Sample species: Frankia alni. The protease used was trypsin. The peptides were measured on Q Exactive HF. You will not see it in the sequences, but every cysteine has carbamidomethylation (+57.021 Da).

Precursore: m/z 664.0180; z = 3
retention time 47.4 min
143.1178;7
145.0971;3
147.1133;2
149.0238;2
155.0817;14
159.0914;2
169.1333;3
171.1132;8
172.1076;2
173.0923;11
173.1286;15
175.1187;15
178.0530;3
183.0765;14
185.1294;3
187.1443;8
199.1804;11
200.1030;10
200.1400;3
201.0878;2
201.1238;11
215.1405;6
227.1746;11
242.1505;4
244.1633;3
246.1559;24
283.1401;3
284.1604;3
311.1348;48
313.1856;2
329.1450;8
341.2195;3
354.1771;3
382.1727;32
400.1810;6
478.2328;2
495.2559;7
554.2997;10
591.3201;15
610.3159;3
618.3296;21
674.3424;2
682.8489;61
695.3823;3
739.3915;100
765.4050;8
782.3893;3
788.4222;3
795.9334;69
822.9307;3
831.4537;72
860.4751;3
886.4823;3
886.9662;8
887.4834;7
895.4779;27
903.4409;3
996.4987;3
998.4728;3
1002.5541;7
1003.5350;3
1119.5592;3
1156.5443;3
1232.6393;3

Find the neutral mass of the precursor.
It is 1989.032 Da, since (m/z − 1.00728) × 3 gives that value.

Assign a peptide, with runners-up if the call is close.
EAQALLEQYRAQLTEAR
Estimated confidence: very strong, 99%

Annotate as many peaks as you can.
172.1076 int. AQ-CO, 173.0923 a2, 175.1187 y1, 183.0765 b2-H2O, 185.1294 int. AL, 187.1443 int. LT-CO, 199.1804 int. LL-CO, 200.1030 int. AQ, 201.0878 b2, 215.1405 int. LT, 227.1746 int. LL, 242.1505 int. QL, 246.1559 y2, 311.1348 b3-H2O, 313.1856 int. QAL, 329.1450 b3, 382.1727 b4-H2O, 400.1810 b4, 495.2559 b5-H2O, 554.2997 y9++, 618.3296 y10++, 674.3424 y11-NH3++, 682.8489 y11++, 739.3915 y12++, 788.4222 y7, 795.9334 y13++, 822.9307 y14-NH3++, 831.4537 y14++, 886.4823 y15-H2O++, 886.9662 y15-NH3++, 895.4779 y15++

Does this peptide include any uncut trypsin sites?
missed=1; after R10.